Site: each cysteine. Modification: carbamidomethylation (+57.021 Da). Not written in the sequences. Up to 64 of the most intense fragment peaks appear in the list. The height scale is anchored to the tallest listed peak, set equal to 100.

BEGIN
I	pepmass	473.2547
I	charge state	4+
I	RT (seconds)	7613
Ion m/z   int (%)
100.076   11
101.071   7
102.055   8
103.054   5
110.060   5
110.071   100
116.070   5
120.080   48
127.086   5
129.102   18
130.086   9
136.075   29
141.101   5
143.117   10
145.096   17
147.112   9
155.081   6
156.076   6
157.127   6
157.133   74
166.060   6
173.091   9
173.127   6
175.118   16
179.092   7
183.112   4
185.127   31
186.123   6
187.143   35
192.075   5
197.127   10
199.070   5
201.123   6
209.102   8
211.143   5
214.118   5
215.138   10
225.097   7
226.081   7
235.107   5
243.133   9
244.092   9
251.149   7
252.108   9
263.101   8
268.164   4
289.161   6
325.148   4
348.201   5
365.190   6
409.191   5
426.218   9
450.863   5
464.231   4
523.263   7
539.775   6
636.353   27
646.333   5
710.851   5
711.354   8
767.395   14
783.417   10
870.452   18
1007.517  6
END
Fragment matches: 110.071 = imm(H); 157.133 = a2; 120.080 = imm(F); 187.143 = internal-TL-CO; 185.127 = b2; 636.353 = y5; 870.452 = y7; 145.096 = internal-AT-CO; 175.118 = y1; 767.395 = y13++; 215.138 = internal-TL; 783.417 = y6; 197.127 = internal-TL-H2O; 173.091 = internal-AT; 243.133 = internal-LE; 426.218 = y3; 252.108 = internal-HN; 244.092 = internal-EN; 102.055 = imm(E); 711.354 = y12++ M+1; 209.102 = internal-AH; 226.081 = internal-EN-H2O; 251.149 = internal-IH; 225.097 = internal-HS; 365.190 = internal-IHN; 1007.517 = y8; 186.123 = internal-NV-CO; 539.775 = y9++; 289.161 = y2; 155.081 = internal-AT-H2O; 348.201 = internal-PIH; 710.851 = y12++; 646.333 = y11++; 214.118 = internal-NV; 211.143 = internal-PI; 409.191 = y3-NH3; 235.107 = internal-SF
Best hit: ALATLENVAHSFPIHNR 0.99
Modifications: none | Chemical formula: C84H132N26O24 | Theoretical neutral mass: 1888.9908 Da | Explained intensity: 74% | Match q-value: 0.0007 | Neutral mass: 1888.990 Da | Order taken from the database: A1-L2, A3-T4, N7-V8, P13-I14

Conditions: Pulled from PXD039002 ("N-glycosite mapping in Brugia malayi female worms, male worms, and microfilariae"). This sample is of Brugia malayi origin. The sample: material: microfilariae; time: microfilariae; treatment: PNGase F deglycosylation in 18O water; extract: total tryptic peptides (no enrichment). Digestion protease: trypsin. MS instrument: Q Exactive | fragmentation: HCD.